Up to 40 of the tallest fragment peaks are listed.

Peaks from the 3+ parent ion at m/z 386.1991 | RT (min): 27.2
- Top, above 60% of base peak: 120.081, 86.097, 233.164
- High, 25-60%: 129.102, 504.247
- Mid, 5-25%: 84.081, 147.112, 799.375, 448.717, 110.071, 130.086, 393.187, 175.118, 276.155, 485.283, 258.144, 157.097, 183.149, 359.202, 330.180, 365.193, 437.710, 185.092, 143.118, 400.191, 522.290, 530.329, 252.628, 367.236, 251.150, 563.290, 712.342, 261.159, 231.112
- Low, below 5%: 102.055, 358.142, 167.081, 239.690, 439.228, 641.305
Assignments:
y1 +K 147.112
y2 +E 276.155
y4 +PM 504.247
y4^2+ 252.628
y5 +H 641.305
y6 +A 712.342
y7 +S 799.375
y7^2+ 400.191
y8^2+ +P 448.717
b2 +FI 261.159
y1-18 129.102
y1-17 130.086
y2-18 258.144
a2 233.164
int. PS-28 157.097
int. PS-18 167.081
int. PS 185.092
int. PME 358.142
int. PSAH 393.187
immonium K-17 84.081
immonium L/I 86.097
immonium E 102.055
immonium H 110.071
immonium F 120.081
What it could be: {"FIPSAHPMEK": 0.99}
PTMs: none
Calculated mass: 1155.5747 Da
Bonds covered: 7 of 9
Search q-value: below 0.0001
Order not shown by the fragments: F1-I2, P7-M8

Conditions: Species of origin: Nasonia vitripennis. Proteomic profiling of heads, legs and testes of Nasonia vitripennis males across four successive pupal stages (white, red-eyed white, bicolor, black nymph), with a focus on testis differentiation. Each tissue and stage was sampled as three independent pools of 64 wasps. Enzyme: trypsin. Note that the instrument was Q Exactive HF.